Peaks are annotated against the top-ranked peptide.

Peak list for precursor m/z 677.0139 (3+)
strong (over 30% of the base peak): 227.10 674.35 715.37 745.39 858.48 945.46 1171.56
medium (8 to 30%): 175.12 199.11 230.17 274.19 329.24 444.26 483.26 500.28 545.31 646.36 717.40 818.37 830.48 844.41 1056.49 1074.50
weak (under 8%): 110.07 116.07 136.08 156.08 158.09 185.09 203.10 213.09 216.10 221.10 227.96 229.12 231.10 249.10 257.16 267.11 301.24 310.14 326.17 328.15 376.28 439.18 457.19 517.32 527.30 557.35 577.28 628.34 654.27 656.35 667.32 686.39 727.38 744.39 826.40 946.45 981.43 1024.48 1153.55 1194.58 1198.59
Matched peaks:
175.12: y1
274.19: y2
500.28: y4
628.34: y5
715.37: y6
844.41: y7
945.46: y8
1074.50: y9
1171.56: y10
329.24: b1
444.26: b2
545.31: b3
674.35: b4
745.39: b5
858.48: b6
158.09: y1-17
257.16: y2-17
483.26: y4-17
826.40: y7-18
1056.49: y9-18
1153.55: y10-18
577.28: y10-18^2
527.30: b3-18
656.35: b4-18
727.38: b5-18
301.24: a1
517.32: a3
646.36: a4
717.40: a5
830.48: a6
199.11: int(PE-28)
203.10: int(TE-28)
213.09: int(TE-18)
216.10: int(SQ)
227.10: int(PE)
229.12: int(EV)
231.10: int(TE)
310.14: int(PET-18)
326.17: int(PEV)
328.15: int(PET)
457.19: int(PETE)
230.17: intact tag
Proposed sequence: [TMT6plex]-VDTEALPETESQPEVR (almost certain)
Molecular formula: C83[13C]4H142N21[15N]O33
Calculated mass: 2028.0214 Da
Cleavages seen: 14 of 15
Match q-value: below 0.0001
Source protein: LP10131p (Dmel\CG12009, Q9VZR6)
Residues: 872-887
Measured neutral mass: 2028.020 Da

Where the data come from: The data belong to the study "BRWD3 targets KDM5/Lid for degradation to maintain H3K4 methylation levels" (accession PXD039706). organism=Drosophila melanogaster. The sample: material: embryos; time: 18-24 h after egg laying; extract: anti-HA immunoprecipitation; mixed conditions: BRWD3-HA IP and Oregon-R control IP, 3 replicates each. Protein digestion was performed with trypsin. Instrument: Orbitrap Fusion, HCD.